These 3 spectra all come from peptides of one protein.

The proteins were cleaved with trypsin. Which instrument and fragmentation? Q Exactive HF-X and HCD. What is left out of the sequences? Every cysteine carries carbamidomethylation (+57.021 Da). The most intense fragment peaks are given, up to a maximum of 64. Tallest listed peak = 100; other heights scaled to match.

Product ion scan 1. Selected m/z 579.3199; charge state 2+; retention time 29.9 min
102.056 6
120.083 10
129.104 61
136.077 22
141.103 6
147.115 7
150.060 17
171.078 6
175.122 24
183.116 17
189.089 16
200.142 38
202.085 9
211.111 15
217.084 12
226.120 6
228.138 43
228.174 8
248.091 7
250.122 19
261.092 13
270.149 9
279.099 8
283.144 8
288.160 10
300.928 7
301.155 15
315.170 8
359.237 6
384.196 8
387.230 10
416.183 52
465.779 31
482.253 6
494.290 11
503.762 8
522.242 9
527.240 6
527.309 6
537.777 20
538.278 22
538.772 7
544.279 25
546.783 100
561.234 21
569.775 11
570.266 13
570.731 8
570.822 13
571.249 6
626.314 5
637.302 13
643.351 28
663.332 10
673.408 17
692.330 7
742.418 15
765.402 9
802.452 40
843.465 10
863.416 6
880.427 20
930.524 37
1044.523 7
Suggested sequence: INSTVVKPAND (near certain, 99%)
Peak labels: a(2)+ at 200.142 | b(2)-NH3+ at 211.111 | b(2)+ at 228.138 | y(2)+ at 248.091 | int STV-H2O at 270.149 | int PAN at 283.144 | int STV at 288.160 | b(3)+ at 315.170 | int STVV at 387.230 | y(4)+ at 416.183 | y(5)+ at 544.279 | y(6)-NH3+ at 626.314 | y(6)+ at 643.351 | y(7)+ at 742.418 | y(8)+ at 843.465

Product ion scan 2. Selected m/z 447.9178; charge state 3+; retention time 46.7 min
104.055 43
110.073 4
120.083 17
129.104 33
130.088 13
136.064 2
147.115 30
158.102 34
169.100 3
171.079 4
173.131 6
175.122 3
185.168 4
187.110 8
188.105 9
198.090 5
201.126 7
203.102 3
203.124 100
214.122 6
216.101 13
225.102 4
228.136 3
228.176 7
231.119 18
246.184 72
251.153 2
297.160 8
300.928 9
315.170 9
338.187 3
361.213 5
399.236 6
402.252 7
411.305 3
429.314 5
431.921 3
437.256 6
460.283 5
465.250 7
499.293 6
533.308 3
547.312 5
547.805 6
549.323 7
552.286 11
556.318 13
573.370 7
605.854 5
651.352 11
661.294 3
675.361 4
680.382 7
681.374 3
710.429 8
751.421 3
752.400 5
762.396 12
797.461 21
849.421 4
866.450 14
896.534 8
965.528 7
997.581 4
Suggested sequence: MVNTVSHLVDVK (near certain, 99%)
Peak labels: Imm-M at 104.055 | Imm-H at 110.073 | y(1)-H2O+ at 129.104 | y(1)-NH3+ at 130.088 | y(1)+ at 147.115 | int VS-H2O at 169.100 | int TV-CO at 173.131 | int VS at 187.110 | int NT-CO at 188.105 | int NT-H2O at 198.090 | int TV at 201.126 | a(2)+ at 203.124 | int VN at 214.122 | int NT at 216.101 | int SH at 225.102 | y(2)-H2O+ at 228.176 | b(2)+ at 231.119 | y(2)+ at 246.184 | int HL at 251.153 | int VNT-H2O at 297.160 | int VNT at 315.170 | int SHL at 338.187 | y(3)+ at 361.213 | y(7)++ at 399.236 | int VSHL at 437.256 | y(4)+ at 460.283 | int HLVD at 465.250 | y(9)++ at 499.293 | y(10)-H2O++ at 547.312 | y(10)-NH3++ at 547.805 | y(10)++ at 556.318 | y(5)+ at 573.370 | y(11)++ at 605.854 | y(6)+ at 710.429 | y(7)+ at 797.461 | y(8)+ at 896.534 | y(9)+ at 997.581

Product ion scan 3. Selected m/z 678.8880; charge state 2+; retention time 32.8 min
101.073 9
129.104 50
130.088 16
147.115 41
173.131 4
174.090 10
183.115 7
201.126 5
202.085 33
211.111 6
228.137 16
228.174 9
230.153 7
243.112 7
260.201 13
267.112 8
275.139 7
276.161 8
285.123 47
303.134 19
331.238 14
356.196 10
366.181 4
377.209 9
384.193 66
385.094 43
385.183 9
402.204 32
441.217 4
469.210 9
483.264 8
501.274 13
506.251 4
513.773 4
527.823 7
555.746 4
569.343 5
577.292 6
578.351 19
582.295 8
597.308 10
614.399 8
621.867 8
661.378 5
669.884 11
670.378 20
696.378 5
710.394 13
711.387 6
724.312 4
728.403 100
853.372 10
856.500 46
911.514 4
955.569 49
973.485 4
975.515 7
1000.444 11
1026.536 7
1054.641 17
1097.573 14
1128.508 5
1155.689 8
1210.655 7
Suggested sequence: NSTVVKPANDAIK (near certain, 99%)
Peak labels: y(1)-H2O+ at 129.104 | y(1)-NH3+ at 130.088 | y(1)+ at 147.115 | int TV-CO at 173.131 | a(2)+ at 174.090 | int TV-H2O at 183.115 | int TV at 201.126 | b(2)+ at 202.085 | int VK at 228.174 | y(2)+ at 260.201 | a(3)+ at 275.139 | b(3)-H2O+ at 285.123 | b(3)+ at 303.134 | y(3)+ at 331.238 | y(7)-NH3++ at 356.196 | b(4)-H2O+ at 384.193 | b(4)+ at 402.204 | int PANDA at 469.210 | b(5)-H2O+ at 483.264 | b(5)+ at 501.274 | b(10)++ at 513.773 | y(10)++ at 527.823 | y(11)-H2O++ at 569.343 | y(11)++ at 578.351 | int PANDAI at 582.295 | y(12)++ at 621.867 | precursor-H2O++ at 669.884 | precursor-NH3++ at 670.378 | y(7)-H2O+ at 710.394 | y(7)+ at 728.403 | y(8)+ at 856.500 | b(9)+ at 911.514 | y(9)+ at 955.569 | b(10)+ at 1026.536 | y(10)+ at 1054.641 | b(11)+ at 1097.573 | y(11)+ at 1155.689 | b(12)+ at 1210.655

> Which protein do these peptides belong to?
Large ribosomal subunit protein uL30 (rpmD, A0AAW9JSG0, Carnobacterium maltaromaticum).

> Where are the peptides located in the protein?
INSTVVKPAND (31-41), NSTVVKPANDAIK (32-44), MVNTVSHLVDVK (46-57).

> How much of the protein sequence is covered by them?
26 of 59 amino acid residues (44%).